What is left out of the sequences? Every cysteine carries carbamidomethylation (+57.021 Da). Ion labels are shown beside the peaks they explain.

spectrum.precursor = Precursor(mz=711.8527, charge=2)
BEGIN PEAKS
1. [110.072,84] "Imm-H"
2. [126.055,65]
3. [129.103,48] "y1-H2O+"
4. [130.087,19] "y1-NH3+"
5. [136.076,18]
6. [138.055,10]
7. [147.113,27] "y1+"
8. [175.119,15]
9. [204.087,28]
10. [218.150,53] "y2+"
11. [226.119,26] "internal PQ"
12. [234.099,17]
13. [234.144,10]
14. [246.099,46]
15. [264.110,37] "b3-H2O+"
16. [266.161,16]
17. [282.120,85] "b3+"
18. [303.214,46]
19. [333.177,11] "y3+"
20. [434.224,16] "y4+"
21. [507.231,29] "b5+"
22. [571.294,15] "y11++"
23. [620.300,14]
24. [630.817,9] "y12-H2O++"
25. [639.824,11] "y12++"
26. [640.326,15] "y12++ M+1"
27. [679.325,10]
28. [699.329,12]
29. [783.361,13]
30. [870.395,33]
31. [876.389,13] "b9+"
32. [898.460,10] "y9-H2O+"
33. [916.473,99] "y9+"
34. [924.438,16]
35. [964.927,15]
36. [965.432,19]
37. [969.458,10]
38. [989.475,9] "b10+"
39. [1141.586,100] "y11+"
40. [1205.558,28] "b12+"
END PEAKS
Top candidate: GSHPQPSQGITDAK
Confidence: 0.99
Modified residues: none
Molecular formula: C59H95N19O22
Calculated mass: 1421.6899 Da
Precursor mass error: +0.7 ppm
Explained intensity: 64%
Cleavages seen: 8 of 13
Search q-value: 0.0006
From protein: Pancreatic secretory granule membrane major glycoprotein GP2-like (LOC116300795, A0A6P8IFQ9)
Position in protein: 195-208
Observed mass: 1421.691 Da

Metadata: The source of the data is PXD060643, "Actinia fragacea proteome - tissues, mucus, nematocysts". Organism of origin: Actinia fragacea. Experimental condition: extract: SDT buffer protein extract, trypsin digest. Cleavage enzyme: trypsin. MS instrument: Q Exactive HF | fragmentation: HCD.